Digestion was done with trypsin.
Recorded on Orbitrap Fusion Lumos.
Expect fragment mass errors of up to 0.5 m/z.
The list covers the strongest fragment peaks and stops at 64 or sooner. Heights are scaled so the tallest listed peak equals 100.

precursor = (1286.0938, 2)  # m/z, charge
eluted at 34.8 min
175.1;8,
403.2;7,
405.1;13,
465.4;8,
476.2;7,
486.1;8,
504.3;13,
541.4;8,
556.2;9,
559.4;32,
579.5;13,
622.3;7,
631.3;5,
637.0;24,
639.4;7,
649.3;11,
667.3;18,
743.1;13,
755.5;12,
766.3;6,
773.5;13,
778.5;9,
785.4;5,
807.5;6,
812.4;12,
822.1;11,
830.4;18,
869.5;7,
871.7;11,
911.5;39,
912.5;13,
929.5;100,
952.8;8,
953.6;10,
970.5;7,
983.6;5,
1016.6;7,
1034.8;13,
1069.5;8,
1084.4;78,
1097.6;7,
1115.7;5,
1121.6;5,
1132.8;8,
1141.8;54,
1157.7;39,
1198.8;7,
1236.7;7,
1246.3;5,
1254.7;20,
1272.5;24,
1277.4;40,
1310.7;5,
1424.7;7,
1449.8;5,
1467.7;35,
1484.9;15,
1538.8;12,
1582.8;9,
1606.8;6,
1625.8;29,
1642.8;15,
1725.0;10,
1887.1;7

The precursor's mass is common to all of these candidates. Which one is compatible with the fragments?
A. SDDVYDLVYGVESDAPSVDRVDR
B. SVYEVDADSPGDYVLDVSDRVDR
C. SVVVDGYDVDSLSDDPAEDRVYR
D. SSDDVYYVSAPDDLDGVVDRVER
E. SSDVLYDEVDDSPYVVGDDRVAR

Selected: D, SSDDVYYVSAPDDLDGVVDRVER.

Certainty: 99%
What each peak is: 403.2 y3, 559.4 y4, 773.5 y6, 929.5 y8, 1157.7 y10, 1272.5 y11, 637.0 y11 2+, 1484.9 y13, 743.1 y13 2+, 778.5 y14 2+, 1642.8 y15, 822.1 y15 2+, 871.7 y16 2+, 1034.8 y18 2+, 1084.4 y19 2+, 1141.8 y20 2+, 405.1 b4, 504.3 b5, 667.3 b6, 830.4 b7, 1016.6 b9, 541.4 y4-H2O, 755.5 y6-H2O, 1254.7 y11-H2O, 1467.7 y13-NH3, 1538.8 y14-NH3, 1625.8 y15-NH3, 1725.0 y16-NH3, 1887.1 y17-H2O, 1132.8 y20-H2O 2+, 486.1 b5-H2O, 649.3 b6-H2O, 812.4 b7-H2O, 1069.5 b10-H2O, 476.2 a5, 639.4 a6, 911.5 b8-H2O or y8-H2O, 1277.4 precursor-H2O 2+